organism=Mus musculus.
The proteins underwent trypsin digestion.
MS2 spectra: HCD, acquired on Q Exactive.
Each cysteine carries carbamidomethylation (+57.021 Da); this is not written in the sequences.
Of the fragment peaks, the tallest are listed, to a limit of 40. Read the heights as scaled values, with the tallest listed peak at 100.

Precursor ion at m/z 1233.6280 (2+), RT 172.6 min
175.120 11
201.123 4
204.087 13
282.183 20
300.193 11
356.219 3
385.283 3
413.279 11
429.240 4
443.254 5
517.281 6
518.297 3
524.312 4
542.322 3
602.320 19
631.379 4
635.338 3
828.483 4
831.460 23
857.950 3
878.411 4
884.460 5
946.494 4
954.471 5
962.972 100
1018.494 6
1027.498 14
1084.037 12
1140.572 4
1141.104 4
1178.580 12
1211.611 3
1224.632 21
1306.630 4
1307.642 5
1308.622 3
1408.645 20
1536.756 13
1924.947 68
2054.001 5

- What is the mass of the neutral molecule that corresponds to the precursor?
  It is 2465.241 Da, since (m/z − 1.00728) × 2 gives that value.

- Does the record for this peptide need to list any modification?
  Nope.

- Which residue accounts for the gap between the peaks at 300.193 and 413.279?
  Delta = 113.086; match: leucine or isoleucine (L/I) (residue mass 113.084).

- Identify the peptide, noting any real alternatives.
  1) VSIIEPGSFKTEMTDAELTIER, 0.99

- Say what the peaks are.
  {"y1": 175.120, "int(SI)": 201.123, "b3-18": 282.183, "b3": 300.193, "int(IIE)": 356.219, "a4": 385.283, "b4": 413.279, "int(SIIE)": 443.254, "int(PGSFK)": 517.281, "y4": 518.297, "b5-18": 524.312, "b5": 542.322, "y5": 631.379, "y7": 831.460, "y8": 946.494, "y17-17(2+)": 954.471, "y17(2+)": 962.972, "y18-18(2+)": 1018.494, "y18(2+)": 1027.498, "y19(2+)": 1084.037, "y20(2+)": 1140.572, "y10": 1178.580, "prec-18(2+)": 1224.632, "y13": 1536.756, "y17": 1924.947, "y18": 2054.001}